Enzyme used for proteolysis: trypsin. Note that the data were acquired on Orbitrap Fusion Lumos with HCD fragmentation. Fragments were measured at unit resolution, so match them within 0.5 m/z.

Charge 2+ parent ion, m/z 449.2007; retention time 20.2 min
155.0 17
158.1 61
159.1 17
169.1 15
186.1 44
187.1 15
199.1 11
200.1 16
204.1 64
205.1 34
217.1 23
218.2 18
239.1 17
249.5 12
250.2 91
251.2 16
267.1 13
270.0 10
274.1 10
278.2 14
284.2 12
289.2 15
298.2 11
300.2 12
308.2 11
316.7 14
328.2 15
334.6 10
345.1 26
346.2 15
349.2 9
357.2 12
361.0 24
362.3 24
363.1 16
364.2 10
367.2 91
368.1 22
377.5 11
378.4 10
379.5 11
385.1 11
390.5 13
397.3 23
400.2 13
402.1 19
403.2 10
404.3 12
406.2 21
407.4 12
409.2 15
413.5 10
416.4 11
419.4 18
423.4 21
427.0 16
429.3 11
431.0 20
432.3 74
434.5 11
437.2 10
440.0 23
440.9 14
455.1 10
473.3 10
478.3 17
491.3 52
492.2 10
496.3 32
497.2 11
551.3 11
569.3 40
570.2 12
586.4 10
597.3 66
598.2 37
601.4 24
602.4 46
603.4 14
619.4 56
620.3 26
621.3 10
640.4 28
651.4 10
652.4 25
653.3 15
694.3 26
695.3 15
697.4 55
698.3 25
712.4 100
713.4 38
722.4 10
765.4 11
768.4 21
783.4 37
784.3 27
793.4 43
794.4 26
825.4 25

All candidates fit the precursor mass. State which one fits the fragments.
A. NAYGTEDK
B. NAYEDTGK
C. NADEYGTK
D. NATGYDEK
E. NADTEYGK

Best fit: E
Ion matches (b and y): 6 for A, 7 for B, 4 for C, 3 for D and 9 for E.

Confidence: 99%
Fragment assignments: 158.1 (a2), 169.1 (b2-NH3), 186.1 (b2), 204.1 (y2), 284.2 (b3-NH3), 349.2 (y3-H2O), 367.2 (y3), 368.1 (y3 isotope), 402.1 (b4), 478.3 (y4-H2O), 496.3 (y4), 497.2 (y4 isotope), 597.3 (y5), 694.3 (b6 or y6-H2O), 712.4 (y6), 713.4 (y6 isotope), 783.4 (y7)